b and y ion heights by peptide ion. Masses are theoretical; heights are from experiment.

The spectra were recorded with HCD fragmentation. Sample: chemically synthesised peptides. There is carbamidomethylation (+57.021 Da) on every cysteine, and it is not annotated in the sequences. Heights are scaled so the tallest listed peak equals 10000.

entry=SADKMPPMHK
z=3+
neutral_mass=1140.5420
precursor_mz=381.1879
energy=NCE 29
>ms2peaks
peak 147.113 1710 = y1
peak 159.076 2695 = b2
peak 274.103 756 = b3
peak 284.172 4312 = y2
peak 305.163 1442 = y5++
peak 402.198 1836 = b4
peak 415.212 1747 = y3
peak 434.730 262 = y7++
peak 512.265 6372 = y4
peak 527.762 173 = y9++
peak 533.239 4412 = b5
peak 609.318 10000 = y5
peak 630.292 516 = b6
peak 740.358 1647 = y6
$$$$

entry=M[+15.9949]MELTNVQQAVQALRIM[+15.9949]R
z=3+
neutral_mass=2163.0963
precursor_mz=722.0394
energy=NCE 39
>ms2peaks
peak 175.119 5659 = y1
peak 279.083 10000 = b2
peak 322.154 240 = y2
peak 408.126 7158 = b3
peak 435.238 370 = y3
peak 452.263 302 = y7++
peak 521.210 306 = b4
peak 537.316 558 = y9++
peak 601.345 1005 = y10++
peak 665.375 2321 = y11++
peak 714.909 895 = y12++
peak 771.930 1416 = y13++
peak 878.996 1016 = y15++
peak 903.519 1920 = y7
peak 943.517 1242 = y16++
peak 1002.588 292 = y8
$$$$

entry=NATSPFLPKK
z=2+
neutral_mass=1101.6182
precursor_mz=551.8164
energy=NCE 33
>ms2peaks
peak 147.113 1979 = y1
peak 186.087 5684 = b2
peak 275.208 669 = y2
peak 287.135 1472 = b3
peak 365.237 2544 = y6++
peak 372.261 10000 = y3
peak 374.167 186 = b4
peak 408.753 984 = y7++
peak 459.276 495 = y8++
peak 485.345 1315 = y4
peak 494.795 695 = y9++
peak 618.288 68 = b6
peak 632.413 766 = y5
peak 729.466 7324 = y6
peak 731.372 198 = b7
peak 816.498 5659 = y7
peak 917.545 7368 = y8
peak 956.520 74 = b9
peak 988.583 569 = y9
$$$$

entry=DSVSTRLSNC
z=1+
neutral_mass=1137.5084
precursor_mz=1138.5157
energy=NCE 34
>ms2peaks
peak 179.048 345 = y1
peak 203.066 187 = b2
peak 293.091 451 = y2
peak 302.135 282 = b3
peak 380.123 240 = y3
peak 389.167 352 = b4
peak 490.214 98 = b5
peak 493.208 379 = y4
peak 646.315 1389 = b6
peak 649.309 347 = y5
peak 750.356 395 = y6
peak 759.400 315 = b7
peak 837.388 304 = y7
peak 846.432 509 = b8
peak 936.457 200 = y8
peak 960.474 1604 = b9
peak 1023.489 10000 = y9
$$$$

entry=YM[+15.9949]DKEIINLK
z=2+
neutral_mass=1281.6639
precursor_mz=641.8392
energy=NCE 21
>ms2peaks
peak 147.113 4709 = y1
peak 260.197 4443 = y2
peak 311.106 4705 = b2
peak 374.240 3787 = y3
peak 426.133 2673 = b3
peak 487.324 1934 = y4
peak 512.244 2094 = b8++
peak 560.308 4651 = y9++
peak 568.786 1635 = b9++
peak 600.408 3772 = y5
peak 683.271 2705 = b5
peak 729.451 3464 = y6
peak 796.355 2006 = b6
peak 857.545 2678 = y7
peak 909.439 3889 = b7
peak 972.572 10000 = y8
peak 1023.482 3079 = b8
peak 1136.566 4487 = b9
$$$$

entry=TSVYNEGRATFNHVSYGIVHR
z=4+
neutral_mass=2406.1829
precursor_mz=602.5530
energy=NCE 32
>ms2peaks
peak 175.119 1602 = y1
peak 189.087 3582 = b2
peak 288.155 318 = b3
peak 312.178 440 = y2
peak 372.711 79 = y6++
peak 411.246 698 = y3
peak 416.227 162 = y7++
peak 451.219 84 = b4
peak 465.761 280 = y8++
peak 477.249 77 = y12+++
peak 493.232 88 = b13+++
peak 524.330 319 = y4
peak 534.291 732 = y9++
peak 571.969 242 = y15+++
peak 581.352 1843 = y5
peak 591.312 231 = y10++
peak 614.983 82 = y16+++
peak 652.998 1124 = y17+++
peak 664.847 155 = y11++
peak 666.322 175 = b18+++
peak 707.352 5435 = y18+++
peak 715.370 121 = y12++
peak 739.345 389 = b13++
peak 740.375 4307 = y19+++
peak 744.415 2028 = y6
peak 750.889 144 = y13++
peak 769.386 2233 = y20+++
peak 831.447 10000 = y7
peak 857.450 371 = y15++
peak 921.972 201 = y16++
peak 930.516 2134 = y8
peak 978.993 548 = y17++
peak 1060.525 427 = y18++
peak 1067.574 174 = y9
peak 1340.623 104 = b12
$$$$

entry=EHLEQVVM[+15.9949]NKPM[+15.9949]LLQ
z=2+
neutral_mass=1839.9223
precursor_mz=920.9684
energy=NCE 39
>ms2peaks
peak 147.076 865 = y1
peak 260.160 653 = y2
peak 267.109 10000 = b2
peak 373.245 97 = y3
peak 380.193 5146 = b3
peak 509.235 1214 = b4
peak 520.280 48 = y4
peak 617.333 871 = y5
peak 637.294 1210 = b5
peak 736.362 934 = b6
peak 745.428 211 = y6
peak 835.431 330 = b7
peak 856.447 45 = y14++
peak 859.471 111 = y7
peak 982.466 87 = b8
peak 1006.506 56 = y8
peak 1096.509 45 = b9
peak 1105.574 46 = y9
$$$$

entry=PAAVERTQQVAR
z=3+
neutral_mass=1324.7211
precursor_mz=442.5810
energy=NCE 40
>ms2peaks
peak 169.097 2028 = b2
peak 175.119 8013 = y1
peak 240.134 3760 = b3
peak 246.156 577 = y2
peak 345.224 276 = y3
peak 429.749 1672 = y7++
peak 473.283 522 = y4
peak 494.270 869 = y8++
peak 543.804 1351 = y9++
peak 579.323 5620 = y10++
peak 601.342 510 = y5
peak 614.841 10000 = y11++
peak 702.389 1262 = y6
$$$$

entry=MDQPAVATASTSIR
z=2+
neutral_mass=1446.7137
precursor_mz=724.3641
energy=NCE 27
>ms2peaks
peak 175.119 250 = y1
peak 247.075 916 = b2
peak 288.203 83 = y2
peak 375.133 3254 = b3
peak 375.235 265 = y3
peak 472.186 172 = b4
peak 476.283 374 = y4
peak 537.301 3674 = y11++
peak 543.223 807 = b5
peak 563.315 924 = y5
peak 601.330 556 = y12++
peak 634.352 1132 = y6
peak 642.292 840 = b6
peak 713.329 400 = b7
peak 735.400 3003 = y7
peak 806.437 6299 = y8
peak 814.376 107 = b8
peak 905.505 2117 = y9
peak 976.542 1293 = y10
peak 1073.595 10000 = y11
peak 1201.654 163 = y12
peak 1316.680 125 = y13
$$$$